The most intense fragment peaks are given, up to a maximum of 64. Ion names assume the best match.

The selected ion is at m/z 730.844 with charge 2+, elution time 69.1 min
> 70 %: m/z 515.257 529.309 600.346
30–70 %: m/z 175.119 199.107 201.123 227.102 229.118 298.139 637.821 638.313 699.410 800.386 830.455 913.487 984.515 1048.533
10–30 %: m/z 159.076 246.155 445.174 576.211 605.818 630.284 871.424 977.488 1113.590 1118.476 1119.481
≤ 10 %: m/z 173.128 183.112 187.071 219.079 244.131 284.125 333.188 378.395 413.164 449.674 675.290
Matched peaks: 175.119: y1 +R, 333.188: y3 +TG, 529.309: y5 +PV, 600.346: y6 +A, 699.410: y7 +V, 830.455: y8 +M, 977.488: y9 +M(ox), 1048.533: y10 +A, 637.821: y12^2 +PE, 187.071: b2 +DA, 284.125: b3 +P, 413.164: b4 +E, 913.487: y9-64, 605.818: y12-64^2, 159.076: a2, 173.128: int. VT-28, 183.112: int. VT-18, 199.107: int. PE-28, 201.123: int. VT, 219.079: int. AM(ox), 227.102: int. PE, 298.139: int. APE, 445.174: int. PEAM(ox), 576.211: int. PEAM(ox)M
First choice: DAPEAM(ox)MVAPVTGR
Probability: 0.98
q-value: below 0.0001
Protein: Na(+)-translocating NADH-quinone reductase subunit A (nqrA, Q5LLJ1)
Measured neutral mass: 1459.673 Da
Another precursor seems to contribute: EVLSC(cam)AGIDPNER, charge 2, m/z 730.34; its peaks: 229.118: b2, 515.257: y4, 630.284: y5, 800.386: y7, 871.424: y8

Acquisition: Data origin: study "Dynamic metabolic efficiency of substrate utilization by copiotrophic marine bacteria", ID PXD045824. The study covers Alteromonas macleodii and Ruegeria pomeroyi DSS-3. Digest: trypsin. The measurements were made on Orbitrap Fusion.